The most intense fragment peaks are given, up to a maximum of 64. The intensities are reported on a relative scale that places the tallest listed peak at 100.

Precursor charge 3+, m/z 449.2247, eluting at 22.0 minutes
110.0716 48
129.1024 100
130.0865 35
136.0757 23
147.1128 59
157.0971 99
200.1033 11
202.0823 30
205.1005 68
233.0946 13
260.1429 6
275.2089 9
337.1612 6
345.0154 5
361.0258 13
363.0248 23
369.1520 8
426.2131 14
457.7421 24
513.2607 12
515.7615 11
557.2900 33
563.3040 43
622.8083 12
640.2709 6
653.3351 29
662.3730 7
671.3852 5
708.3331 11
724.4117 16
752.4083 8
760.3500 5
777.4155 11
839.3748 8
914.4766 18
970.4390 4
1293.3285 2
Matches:
- TMAQHEELMKK (prob. 0.99)
Modified residues: none
Error: -0.5 ppm
Explained intensity: 56%
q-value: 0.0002
Neutral mass: 1344.652 Da
Fragment matches:
H immonium 110.0716
y1-18 129.1024
y1-17 130.0865
y1 147.1128
internal AQ 200.1033
a2 205.1005
b2 233.0946
internal MK 260.1429
y2 275.2089
internal AQH 337.1612
y7(2+) 457.7421
y8-17(2+) 513.2607
y9(2+) 557.2900
y10(2+) 622.8083
y6 777.4155
y7 914.4766

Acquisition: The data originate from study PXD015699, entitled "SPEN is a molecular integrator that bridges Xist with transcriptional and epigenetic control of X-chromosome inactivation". The sample analysed here came from Mus musculus. Sample conditions: material: nuclear extract; extract: GFP-trap immunoprecipitate. The digesting enzyme was trypsin. Tandem mass spectra were obtained on Q Exactive HF-X by means of HCD fragmentation.